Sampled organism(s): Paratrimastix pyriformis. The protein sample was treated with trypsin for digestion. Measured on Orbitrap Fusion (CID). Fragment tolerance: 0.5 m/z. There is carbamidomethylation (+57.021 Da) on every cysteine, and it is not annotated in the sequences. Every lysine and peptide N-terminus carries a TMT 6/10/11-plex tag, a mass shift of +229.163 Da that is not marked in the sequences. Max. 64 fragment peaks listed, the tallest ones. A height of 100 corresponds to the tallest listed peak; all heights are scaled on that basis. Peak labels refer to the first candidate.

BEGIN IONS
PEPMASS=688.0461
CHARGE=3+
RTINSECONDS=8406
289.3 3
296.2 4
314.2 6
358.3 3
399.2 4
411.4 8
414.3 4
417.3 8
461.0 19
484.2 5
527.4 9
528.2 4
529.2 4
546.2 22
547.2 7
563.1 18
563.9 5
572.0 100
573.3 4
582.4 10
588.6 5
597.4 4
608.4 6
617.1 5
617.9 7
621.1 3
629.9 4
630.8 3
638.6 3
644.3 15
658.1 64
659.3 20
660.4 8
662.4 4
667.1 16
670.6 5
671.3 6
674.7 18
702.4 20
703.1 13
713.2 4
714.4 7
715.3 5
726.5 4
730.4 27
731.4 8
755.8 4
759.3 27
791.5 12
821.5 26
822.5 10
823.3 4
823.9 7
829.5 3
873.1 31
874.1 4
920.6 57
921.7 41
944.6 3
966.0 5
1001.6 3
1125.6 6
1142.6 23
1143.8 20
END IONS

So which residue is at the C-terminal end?
R, arginine.

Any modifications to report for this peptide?
No reportable modification.

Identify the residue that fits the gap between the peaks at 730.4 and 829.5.
Peak-to-peak difference 99.1; matches valine (V), residue mass 99.1.

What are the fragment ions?
289.3 y(2) | 417.3 y(3) | 546.2 y(4) | 659.3 y(5) | 730.4 y(6) | 829.5 y(7) | 1142.6 y(10) | 572.0 y(10)(2+) | 414.3 b(2) | 527.4 b(3) | 821.5 b(5) | 920.6 b(6) | 461.0 b(6)(2+) | 667.1 b(10)(2+) | 702.4 b(11)(2+) | 944.6 b(15)(2+) | 399.2 y(3)-18 | 1125.6 y(10)-17 | 658.1 b(10)-18(2+) | 759.3 b(12)(2+) or y(13)-18(2+) | 547.2 y(4) iso1 | 660.4 y(5) iso1 | 731.4 y(6) iso1 | 822.5 b(5) iso1 | 921.7 b(6) iso1 | 1143.8 y(10) iso1

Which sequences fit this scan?
LALYMVPDTVALEQNR (99%)

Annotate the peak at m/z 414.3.
Peak m/z 414.3 -> b(2): the first 2 residues (LA), charge 1+.

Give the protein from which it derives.
Importin beta-2 subunit family protein (PAPYR_370, A0ABQ8UVJ9), residues 27 to 42.

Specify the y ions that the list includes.
y2, y3, y4, y5, y6, y7 and y10.

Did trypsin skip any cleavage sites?
No, none.